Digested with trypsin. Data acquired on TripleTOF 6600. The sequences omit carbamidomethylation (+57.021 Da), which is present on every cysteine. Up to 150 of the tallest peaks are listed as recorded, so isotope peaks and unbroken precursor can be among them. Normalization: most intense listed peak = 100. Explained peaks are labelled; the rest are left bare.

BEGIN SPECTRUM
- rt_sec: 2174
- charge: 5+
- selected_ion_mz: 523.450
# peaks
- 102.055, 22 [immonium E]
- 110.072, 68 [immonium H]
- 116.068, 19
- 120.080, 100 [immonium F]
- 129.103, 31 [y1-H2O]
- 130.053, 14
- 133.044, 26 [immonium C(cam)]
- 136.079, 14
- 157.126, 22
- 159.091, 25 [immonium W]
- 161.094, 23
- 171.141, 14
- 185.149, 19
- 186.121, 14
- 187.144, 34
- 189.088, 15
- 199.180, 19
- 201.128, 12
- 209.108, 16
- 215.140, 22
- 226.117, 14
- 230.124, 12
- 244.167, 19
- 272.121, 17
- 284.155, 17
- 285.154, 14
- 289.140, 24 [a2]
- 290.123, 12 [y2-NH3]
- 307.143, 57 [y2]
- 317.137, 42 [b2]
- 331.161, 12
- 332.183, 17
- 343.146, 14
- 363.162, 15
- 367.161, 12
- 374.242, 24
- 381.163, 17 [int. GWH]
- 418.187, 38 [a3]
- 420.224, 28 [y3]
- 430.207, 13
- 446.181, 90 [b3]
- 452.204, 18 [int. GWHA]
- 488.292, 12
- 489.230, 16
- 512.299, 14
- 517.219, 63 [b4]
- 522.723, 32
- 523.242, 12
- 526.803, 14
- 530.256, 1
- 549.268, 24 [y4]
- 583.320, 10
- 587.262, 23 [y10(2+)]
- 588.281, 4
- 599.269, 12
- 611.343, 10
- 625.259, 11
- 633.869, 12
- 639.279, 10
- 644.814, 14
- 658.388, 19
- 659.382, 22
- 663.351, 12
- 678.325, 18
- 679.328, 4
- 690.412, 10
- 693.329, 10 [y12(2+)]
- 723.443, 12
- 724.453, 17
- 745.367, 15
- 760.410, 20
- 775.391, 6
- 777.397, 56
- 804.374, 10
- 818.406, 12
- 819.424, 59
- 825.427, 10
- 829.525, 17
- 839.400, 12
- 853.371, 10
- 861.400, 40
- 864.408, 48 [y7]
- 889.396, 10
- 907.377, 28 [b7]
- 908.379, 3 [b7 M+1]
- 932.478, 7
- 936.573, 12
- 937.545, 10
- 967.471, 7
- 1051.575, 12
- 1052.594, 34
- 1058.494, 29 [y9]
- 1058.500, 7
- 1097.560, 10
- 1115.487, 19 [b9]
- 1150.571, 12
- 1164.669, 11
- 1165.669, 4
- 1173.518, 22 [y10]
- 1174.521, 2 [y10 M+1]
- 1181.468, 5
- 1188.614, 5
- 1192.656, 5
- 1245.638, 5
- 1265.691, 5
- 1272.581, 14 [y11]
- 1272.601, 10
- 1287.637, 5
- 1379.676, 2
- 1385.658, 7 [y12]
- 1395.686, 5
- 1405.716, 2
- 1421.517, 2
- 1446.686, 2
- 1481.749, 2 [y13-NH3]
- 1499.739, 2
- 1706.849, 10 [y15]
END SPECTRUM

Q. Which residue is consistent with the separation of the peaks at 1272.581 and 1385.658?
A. The distance between the peaks is 113.077, which fits the residue mass of leucine or isoleucine (L/I), 113.084.

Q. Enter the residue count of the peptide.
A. Its length is 22 residues.

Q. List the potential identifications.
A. RCEAFGWHAIIVDGHSVEELCK 0.99

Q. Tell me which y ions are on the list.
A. y2, y3, y4, y7, y9, y10, y11, y12 and y15.

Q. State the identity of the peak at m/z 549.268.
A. That's y4 at m/z 549.268, in other words the last 4 residues (ELCK), charge 1+.